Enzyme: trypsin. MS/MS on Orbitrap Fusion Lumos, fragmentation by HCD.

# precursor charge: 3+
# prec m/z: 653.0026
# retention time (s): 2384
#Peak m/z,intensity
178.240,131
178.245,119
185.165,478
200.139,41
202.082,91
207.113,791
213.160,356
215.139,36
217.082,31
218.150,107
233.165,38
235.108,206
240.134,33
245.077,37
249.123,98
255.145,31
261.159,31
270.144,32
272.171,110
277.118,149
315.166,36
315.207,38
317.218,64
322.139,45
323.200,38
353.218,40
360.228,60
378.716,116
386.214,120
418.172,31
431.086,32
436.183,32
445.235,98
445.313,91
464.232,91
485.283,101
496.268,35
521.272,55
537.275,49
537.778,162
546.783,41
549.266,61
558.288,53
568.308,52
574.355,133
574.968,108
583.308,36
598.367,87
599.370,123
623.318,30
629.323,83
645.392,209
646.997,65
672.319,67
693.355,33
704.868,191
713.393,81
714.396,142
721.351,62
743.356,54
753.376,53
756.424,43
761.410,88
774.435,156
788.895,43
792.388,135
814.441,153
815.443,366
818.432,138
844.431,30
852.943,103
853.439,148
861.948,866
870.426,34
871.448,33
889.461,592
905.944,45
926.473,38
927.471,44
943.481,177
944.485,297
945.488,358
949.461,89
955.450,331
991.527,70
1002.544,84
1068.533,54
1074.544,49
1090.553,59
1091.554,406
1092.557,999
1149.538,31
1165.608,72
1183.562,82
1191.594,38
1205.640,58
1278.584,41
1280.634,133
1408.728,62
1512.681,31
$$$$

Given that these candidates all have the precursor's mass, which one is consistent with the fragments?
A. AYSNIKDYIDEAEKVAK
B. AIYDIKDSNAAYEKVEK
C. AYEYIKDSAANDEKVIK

A: AYSNIKDYIDEAEKVAK.

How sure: 99%
Annotated peaks: 200.139 [y2-18], 202.082 [SN internal], 207.113 [a2], 217.082 [DE-28 internal], 218.150 [y2], 235.108 [b2], 245.077 [DE internal], 315.166 [SNI internal], 317.218 [y3], 322.139 [b3], 323.200 [y6^2+], 378.716 [y7-18^2+], 418.172 [b4-18], 436.183 [b4], 445.235 [y8^2+], 445.313 [y4], 521.272 [a5], 549.266 [b5], 574.355 [y5], 574.968 [y15^3+], 583.308 [y10^2+], 629.323 [y16^3+], 645.392 [y6], 646.997 [prec-18^3+], 704.868 [y12^2+], 756.424 [y7-18], 761.410 [y13^2+], 774.435 [y7], 792.388 [b7], 818.432 [y14^2+], 852.943 [y15-18^2+], 853.439 [y15-17^2+], 861.948 [y15^2+], 870.426 [b15^2+], 871.448 [y8-18], 889.461 [y8], 905.944 [b16^2+], 943.481 [y16^2+], 955.450 [b8], 1002.544 [y9], 1068.533 [b9], 1165.608 [y10], 1183.562 [b10], 1280.634 [y11], 1408.728 [y12], 1512.681 [b13]
Probably co-isolated: VLFETDLVNPR (2+), giving 213.160 [b2], 272.171 [y2], 360.228 [b3], 386.214 [y3], 485.283 [y4], 598.367 [y5], 713.393 [y6], 814.441 [y7], 1090.553 [y9]